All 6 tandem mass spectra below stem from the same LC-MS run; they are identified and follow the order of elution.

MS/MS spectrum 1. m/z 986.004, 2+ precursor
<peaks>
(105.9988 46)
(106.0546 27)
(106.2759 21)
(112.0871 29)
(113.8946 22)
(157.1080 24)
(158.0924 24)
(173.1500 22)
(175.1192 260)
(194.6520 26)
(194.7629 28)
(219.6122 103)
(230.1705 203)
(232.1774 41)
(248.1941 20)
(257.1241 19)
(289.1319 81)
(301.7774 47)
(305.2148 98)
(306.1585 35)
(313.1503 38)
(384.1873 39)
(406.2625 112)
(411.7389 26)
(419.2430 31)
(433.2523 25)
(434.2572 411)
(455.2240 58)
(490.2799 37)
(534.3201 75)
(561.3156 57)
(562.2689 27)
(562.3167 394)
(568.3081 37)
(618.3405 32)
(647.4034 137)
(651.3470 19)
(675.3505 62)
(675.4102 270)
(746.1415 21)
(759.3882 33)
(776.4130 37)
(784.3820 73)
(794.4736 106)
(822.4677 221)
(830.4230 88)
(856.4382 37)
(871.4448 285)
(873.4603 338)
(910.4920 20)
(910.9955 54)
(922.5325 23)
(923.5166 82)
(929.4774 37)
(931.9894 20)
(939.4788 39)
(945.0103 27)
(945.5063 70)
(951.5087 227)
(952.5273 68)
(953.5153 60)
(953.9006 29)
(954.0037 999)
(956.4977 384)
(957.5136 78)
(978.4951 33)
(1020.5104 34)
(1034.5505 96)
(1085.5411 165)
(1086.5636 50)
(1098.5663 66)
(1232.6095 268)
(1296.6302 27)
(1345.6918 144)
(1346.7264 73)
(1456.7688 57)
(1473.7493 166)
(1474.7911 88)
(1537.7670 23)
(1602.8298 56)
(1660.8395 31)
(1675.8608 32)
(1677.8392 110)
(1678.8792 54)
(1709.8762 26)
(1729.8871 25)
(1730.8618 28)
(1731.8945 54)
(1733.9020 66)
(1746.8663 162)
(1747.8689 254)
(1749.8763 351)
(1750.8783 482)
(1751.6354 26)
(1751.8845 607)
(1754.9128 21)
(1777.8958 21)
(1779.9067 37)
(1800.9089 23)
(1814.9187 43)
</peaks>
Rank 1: [TMTpro]-EQIFEM[Oxidation]PTGGAAIMR
Match probability: 99%
Share of listed intensity explained: 55%
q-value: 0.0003
Annotated peaks:
mz,ion
112.09,R-NH3 immonium
157.11,y1-H2O
158.09,y1-NH3
175.12,y1
257.12,int(GGAA)
289.13,y2-NH3
305.21,whole tag
306.16,y2
313.15,int(PTGG)
384.19,int(PTGGA)
406.26,a1
419.24,y3
434.26,b1
455.22,int(PTGGAA)
490.28,y4
534.32,a2
561.32,y5
562.32,b2
618.34,y6
647.40,a3
675.35,y7
675.41,b3
759.39,y8-NH3
776.41,y8
794.47,a4
822.47,b4
856.44,y9-NH3
873.46,y9
923.52,a5
951.51,b5
954.00,parent-CH4SO++
956.50,y10-CH4SO
1020.51,y10
1034.55,b6-CH4SO
1085.54,y11-CH4SO
1232.61,y12-CH4SO
1296.63,b8
1345.69,y13-CH4SO
1473.75,y14-CH4SO
1537.77,y14

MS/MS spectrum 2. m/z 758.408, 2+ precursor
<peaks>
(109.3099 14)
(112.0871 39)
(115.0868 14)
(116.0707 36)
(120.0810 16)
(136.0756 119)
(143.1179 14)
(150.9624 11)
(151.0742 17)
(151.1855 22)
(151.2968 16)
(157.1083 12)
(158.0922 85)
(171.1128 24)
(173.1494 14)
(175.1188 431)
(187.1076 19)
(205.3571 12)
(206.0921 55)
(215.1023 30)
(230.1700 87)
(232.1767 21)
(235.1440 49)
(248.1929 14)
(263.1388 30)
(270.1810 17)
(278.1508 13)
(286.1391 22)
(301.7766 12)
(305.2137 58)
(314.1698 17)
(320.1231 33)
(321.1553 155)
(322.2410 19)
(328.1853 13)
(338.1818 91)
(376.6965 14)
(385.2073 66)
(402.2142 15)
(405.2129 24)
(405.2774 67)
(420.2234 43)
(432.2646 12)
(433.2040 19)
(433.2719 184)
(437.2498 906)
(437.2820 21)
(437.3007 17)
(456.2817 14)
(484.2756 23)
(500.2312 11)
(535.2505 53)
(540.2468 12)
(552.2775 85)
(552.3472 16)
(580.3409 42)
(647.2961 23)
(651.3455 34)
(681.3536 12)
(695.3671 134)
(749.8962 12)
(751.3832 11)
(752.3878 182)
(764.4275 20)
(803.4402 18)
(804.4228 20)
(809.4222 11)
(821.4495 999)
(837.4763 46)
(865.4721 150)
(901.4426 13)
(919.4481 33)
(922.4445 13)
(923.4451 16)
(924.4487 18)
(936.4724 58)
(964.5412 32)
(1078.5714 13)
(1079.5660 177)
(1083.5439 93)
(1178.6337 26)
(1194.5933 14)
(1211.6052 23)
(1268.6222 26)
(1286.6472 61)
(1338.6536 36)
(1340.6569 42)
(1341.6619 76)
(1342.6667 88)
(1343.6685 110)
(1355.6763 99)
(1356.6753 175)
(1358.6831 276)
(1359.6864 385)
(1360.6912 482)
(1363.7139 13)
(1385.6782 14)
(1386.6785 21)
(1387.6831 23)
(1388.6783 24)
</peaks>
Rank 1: [TMTpro]-QFDGLVDVYR
Match probability: 99%
Share of listed intensity explained: 64%
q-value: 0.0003
Annotated peaks:
mz,ion
112.09,R-NH3 immonium
120.08,F immonium
136.08,Y immonium
143.12,int(GL-CO)
157.11,y1-H2O
158.09,y1-NH3
171.11,int(GL)
175.12,y1
187.11,int(VD-CO)
215.10,int(VD)
235.14,int(VY-CO)
263.14,int(VY)
270.18,int(GLV)
286.14,int(DGL)
305.21,whole tag
314.17,int(VDV)
320.12,int(FDG)
321.16,y2-NH3
328.19,int(LVD)
338.18,y2
385.21,int(DGLV)
405.28,a1
420.22,y3-NH3
433.20,int(FDGL)
433.27,b1
437.25,y3
535.25,y4-NH3
552.28,y4
552.35,a2
580.34,b2
651.35,y5
695.37,b3
749.90,parent-NH3++
752.39,b4
764.43,y6
803.44,y7-H2O
804.42,y7-NH3
821.45,y7
837.48,a5
865.47,b5
919.45,y8-NH3
936.47,y8
964.54,b6
1079.57,b7
1083.54,y9
1178.63,b8

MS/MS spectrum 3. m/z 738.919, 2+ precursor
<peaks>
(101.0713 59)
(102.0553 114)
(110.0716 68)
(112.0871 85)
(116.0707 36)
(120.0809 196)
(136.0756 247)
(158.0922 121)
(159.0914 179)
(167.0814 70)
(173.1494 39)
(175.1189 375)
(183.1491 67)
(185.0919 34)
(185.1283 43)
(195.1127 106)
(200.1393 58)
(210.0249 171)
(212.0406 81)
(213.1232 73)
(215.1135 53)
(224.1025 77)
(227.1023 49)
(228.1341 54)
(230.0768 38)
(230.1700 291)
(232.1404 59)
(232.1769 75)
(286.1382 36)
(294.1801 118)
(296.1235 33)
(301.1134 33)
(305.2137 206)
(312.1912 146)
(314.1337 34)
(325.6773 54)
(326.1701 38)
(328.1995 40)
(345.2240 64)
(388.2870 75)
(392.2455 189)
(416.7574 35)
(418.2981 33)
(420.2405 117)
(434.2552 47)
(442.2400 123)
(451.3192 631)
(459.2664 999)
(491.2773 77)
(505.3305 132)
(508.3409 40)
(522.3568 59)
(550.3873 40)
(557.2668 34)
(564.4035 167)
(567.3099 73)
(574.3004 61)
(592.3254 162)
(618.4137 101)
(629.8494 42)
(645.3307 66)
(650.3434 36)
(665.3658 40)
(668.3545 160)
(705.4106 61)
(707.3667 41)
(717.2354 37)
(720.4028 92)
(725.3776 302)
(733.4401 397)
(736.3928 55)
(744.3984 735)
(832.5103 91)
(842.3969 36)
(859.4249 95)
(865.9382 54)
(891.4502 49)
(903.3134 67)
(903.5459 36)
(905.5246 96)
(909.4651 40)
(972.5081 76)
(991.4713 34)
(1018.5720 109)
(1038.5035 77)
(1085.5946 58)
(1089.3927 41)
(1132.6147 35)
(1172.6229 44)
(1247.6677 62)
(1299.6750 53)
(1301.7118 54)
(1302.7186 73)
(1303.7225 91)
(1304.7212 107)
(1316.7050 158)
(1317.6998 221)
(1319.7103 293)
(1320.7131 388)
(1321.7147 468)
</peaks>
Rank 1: [TMTpro]-SLLDVADNLGR
Match probability: 99%
Share of listed intensity explained: 39%
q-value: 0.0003
Annotated peaks:
mz,ion
112.09,R-NH3 immonium
158.09,y1-NH3
175.12,y1
215.11,y2-NH3
232.14,y2
286.14,int(DVA)
301.11,int(ADN)
305.21,whole tag
328.20,y3-NH3
345.22,y3
392.25,b1
442.24,y4-NH3
459.27,y4
505.33,b2
557.27,y5-NH3
618.41,b3
645.33,y6
733.44,b4
744.40,y7
832.51,b5
842.40,y8-NH3
859.42,y8
903.55,b6
972.51,y9
1018.57,b7
1085.59,y10
1132.61,b8
1302.72,b10
1303.72,b10 isotope
1304.72,b10 2nd isotope

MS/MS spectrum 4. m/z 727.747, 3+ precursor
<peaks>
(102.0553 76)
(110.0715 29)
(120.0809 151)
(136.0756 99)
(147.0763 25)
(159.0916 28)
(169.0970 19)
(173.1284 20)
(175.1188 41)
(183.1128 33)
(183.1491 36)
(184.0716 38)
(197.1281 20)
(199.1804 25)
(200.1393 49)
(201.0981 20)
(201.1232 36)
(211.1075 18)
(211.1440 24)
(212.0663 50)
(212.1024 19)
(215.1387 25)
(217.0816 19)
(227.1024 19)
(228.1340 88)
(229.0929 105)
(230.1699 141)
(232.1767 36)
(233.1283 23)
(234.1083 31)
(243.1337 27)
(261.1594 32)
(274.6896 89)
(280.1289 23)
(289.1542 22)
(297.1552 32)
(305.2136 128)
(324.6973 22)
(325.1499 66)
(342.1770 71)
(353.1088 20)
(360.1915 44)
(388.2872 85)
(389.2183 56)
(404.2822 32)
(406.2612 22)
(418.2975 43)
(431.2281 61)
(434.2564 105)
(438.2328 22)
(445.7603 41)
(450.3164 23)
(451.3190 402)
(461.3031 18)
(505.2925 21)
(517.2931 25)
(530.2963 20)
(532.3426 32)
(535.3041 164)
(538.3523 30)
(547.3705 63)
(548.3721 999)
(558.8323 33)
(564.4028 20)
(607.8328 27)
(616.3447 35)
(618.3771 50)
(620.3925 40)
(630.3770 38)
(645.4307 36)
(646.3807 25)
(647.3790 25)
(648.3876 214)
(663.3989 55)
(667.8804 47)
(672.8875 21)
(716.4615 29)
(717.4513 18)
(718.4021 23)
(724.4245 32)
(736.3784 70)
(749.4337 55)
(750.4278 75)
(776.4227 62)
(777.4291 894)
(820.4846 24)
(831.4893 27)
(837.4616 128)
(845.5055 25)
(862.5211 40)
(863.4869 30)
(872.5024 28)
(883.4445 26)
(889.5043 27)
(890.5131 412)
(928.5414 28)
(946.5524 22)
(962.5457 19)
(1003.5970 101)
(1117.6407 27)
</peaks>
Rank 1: [TMTpro]-ETIEILNNLSSDPK[TMTpro]
Match probability: 99%
Share of listed intensity explained: 65%
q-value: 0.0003
Annotated peaks:
mz,ion
102.06,E immonium
173.13,int(LS-CO)
183.11,int(LS-H2O)
197.13,int(TI-H2O)
200.14,int(LN-CO)
201.10,int(NN-CO)
201.12,int(LS)
215.14,int(TI)
228.13,int(LN)
229.09,int(NN)
243.13,int(IE)
274.69,y2++
305.21,whole tag
342.18,int(LNN)
406.26,a1
434.26,b1
451.32,y1
517.29,b2-H2O
535.30,b2
548.37,y2
620.39,a3
630.38,b3-H2O
648.39,b3
663.40,y3
749.43,a4
750.43,y4
777.43,b4
837.46,y5
862.52,a5
872.50,b5-H2O
890.51,b5
1003.60,b6
1117.64,b7

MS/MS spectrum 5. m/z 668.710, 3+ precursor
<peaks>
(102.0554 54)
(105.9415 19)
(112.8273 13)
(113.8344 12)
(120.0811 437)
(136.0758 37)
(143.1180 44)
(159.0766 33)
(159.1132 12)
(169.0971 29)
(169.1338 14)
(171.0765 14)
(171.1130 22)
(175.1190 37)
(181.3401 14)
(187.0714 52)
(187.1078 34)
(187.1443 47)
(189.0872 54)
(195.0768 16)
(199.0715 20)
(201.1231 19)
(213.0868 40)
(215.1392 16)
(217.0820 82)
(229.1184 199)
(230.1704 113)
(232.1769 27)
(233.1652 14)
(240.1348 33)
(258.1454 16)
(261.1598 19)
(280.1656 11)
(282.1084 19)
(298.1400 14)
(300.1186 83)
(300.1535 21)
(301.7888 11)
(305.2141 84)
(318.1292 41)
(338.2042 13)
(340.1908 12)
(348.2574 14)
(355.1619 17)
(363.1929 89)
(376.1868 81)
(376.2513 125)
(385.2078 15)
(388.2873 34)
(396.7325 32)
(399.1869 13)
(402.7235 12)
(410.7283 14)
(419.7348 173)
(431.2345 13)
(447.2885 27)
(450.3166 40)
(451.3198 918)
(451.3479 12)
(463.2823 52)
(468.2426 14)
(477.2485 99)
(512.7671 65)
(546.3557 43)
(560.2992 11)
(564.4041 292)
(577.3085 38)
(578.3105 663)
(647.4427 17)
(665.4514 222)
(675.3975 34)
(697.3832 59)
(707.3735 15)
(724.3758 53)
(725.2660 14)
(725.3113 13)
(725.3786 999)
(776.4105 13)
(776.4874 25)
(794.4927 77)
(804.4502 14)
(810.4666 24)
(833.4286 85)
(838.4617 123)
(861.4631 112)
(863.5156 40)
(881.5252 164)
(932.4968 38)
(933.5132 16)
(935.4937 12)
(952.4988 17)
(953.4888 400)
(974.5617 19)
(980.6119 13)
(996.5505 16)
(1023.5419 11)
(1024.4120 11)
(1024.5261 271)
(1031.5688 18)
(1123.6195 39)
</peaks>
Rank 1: [TMTpro]-ASDFLDAVSETIK[TMTpro]
Match probability: 99%
Share of listed intensity explained: 78%
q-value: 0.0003
Annotated peaks:
mz,ion
102.06,E immonium
120.08,F immonium
143.12,int(AV-CO)
159.08,int(DA-CO)
159.11,int(VS-CO)
169.10,int(VS-H2O)
171.11,int(AV)
187.07,int(DA)
187.11,int(VS)
187.14,int(TI-CO)
189.09,int(SE-CO)
199.07,int(SE-H2O)
201.12,int(LD-CO)
215.14,int(TI)
217.08,int(SE)
229.12,int(LD)
233.17,int(FL-CO)
240.13,int(AVS-H2O)
258.15,int(AVS)
261.16,int(FL)
300.12,int(SET-H2O)
300.15,int(LDA)
305.21,whole tag
318.13,int(SET)
348.26,a1
376.19,int(DFL)
376.25,b1
451.32,y1
463.28,b2
560.30,b3-H2O
564.40,y2
578.31,b3
647.44,y3-H2O
665.45,y3
697.38,a4
707.37,b4-H2O
725.38,b4
776.49,y4-H2O
794.49,y4
810.47,a5
838.46,b5
863.52,y5-H2O
881.53,y5
953.49,b6
1024.53,b7

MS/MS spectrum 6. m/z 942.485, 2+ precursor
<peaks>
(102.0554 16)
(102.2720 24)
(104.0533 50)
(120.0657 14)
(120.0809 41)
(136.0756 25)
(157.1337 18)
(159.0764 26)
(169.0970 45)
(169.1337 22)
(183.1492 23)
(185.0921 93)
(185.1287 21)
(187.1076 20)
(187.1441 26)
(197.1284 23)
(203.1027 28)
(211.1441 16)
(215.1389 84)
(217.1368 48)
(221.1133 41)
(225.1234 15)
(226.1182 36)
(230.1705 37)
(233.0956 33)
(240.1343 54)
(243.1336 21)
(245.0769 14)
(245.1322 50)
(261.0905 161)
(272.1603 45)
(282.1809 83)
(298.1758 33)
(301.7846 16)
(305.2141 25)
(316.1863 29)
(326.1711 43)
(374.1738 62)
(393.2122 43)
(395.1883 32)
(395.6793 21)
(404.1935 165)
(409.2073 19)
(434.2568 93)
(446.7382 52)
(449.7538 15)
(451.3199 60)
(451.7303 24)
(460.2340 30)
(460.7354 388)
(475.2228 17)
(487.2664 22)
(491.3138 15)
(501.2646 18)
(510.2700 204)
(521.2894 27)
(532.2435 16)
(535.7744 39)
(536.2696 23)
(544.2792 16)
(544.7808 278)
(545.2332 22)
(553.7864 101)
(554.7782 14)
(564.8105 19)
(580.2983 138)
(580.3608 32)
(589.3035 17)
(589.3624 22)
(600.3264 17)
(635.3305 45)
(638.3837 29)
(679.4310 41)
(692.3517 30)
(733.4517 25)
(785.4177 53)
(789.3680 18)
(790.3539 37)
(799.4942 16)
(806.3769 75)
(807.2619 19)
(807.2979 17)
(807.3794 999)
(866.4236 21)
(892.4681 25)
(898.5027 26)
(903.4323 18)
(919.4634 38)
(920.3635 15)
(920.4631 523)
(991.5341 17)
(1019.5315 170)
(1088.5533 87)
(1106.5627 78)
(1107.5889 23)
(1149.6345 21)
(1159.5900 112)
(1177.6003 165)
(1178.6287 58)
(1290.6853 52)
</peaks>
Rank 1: [TMTpro]-ESNGDIVSAIMELTT
Match probability: 99%
Share of listed intensity explained: 54%
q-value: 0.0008
Annotated peaks:
mz,ion
102.06,y1-H2O
104.05,M immonium
120.07,y1
157.13,int(AI-CO)
159.08,int(SA)
169.10,int(VS-H2O)
185.13,int(AI)
187.11,int(VS)
187.14,int(LT-CO)
197.13,int(LT-H2O)
203.10,y2-H2O
215.14,int(LT)
217.14,int(IM-CO)
221.11,y2
225.12,int(EL-H2O)
233.10,int(ME-CO)
243.13,int(EL)
245.13,int(IM)
261.09,int(ME)
272.16,int(SAI)
305.21,whole tag
316.19,y3-H2O
374.17,int(IME)
434.26,b1
475.22,int(MELT)
521.29,b2
635.33,b3
692.35,b4
789.37,b5-H2O
790.35,b5-NH3
807.38,b5
892.47,a6
903.43,b6-NH3
920.46,b6
991.53,a7
1019.53,b7
1088.55,b8-H2O
1106.56,b8
1159.59,b9-H2O
1177.60,b9
1290.69,b10

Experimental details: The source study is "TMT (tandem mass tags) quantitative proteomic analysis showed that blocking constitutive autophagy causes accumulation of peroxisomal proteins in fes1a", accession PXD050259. The sample material stems from Arabidopsis thaliana. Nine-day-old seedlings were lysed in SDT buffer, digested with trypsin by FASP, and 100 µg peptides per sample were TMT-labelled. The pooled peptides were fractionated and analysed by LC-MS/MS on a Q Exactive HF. Recorded for this sample: material: seedlings; medium: MS solid medium. Cleavage enzyme: trypsin. Fragmentation: HCD; instrument: Q Exactive HF.